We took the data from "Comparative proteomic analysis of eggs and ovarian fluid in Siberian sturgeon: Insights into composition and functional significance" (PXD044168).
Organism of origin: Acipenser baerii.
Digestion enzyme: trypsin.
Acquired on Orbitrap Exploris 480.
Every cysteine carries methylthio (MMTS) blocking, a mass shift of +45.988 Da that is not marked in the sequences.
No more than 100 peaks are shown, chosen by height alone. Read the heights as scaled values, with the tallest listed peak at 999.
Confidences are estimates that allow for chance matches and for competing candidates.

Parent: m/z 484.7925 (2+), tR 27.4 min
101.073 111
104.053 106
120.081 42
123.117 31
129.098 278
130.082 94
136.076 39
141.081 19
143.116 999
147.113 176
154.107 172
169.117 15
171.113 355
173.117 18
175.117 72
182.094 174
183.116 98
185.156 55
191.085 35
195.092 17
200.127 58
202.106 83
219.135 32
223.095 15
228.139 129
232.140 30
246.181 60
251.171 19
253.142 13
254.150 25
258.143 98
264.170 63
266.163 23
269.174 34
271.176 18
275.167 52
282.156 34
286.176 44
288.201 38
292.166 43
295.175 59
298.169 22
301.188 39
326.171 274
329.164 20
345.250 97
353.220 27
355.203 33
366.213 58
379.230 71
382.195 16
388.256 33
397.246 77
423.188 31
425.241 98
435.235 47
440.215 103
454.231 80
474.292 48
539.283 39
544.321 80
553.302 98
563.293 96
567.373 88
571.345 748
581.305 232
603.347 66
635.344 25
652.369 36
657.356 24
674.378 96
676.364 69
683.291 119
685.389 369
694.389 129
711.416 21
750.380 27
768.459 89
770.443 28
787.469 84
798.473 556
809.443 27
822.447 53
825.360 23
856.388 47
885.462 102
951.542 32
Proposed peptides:
#1 AVLNPEVVK: 99%
Modified residues: none | Chemical formula: C44H77N11O13 | Calculated monoisotopic mass: 967.5702 Da | Error: +0.2 ppm | Bonds covered: 7 of 8 | Measured neutral mass: 967.570 Da | Order not fixed by the main ion series: A1-V2
Interpreted peaks: 147.113 -> y1; 246.181 -> y2; 345.250 -> y3; 474.292 -> y4; 571.345 -> y5; 286.176 -> y5++; 685.389 -> y6; 798.473 -> y7; 171.113 -> b2; 143.116 -> a2; 326.171 -> internal PEV; 425.241 -> internal PEVV; 440.215 -> internal NPEV; 454.231 -> internal LNPE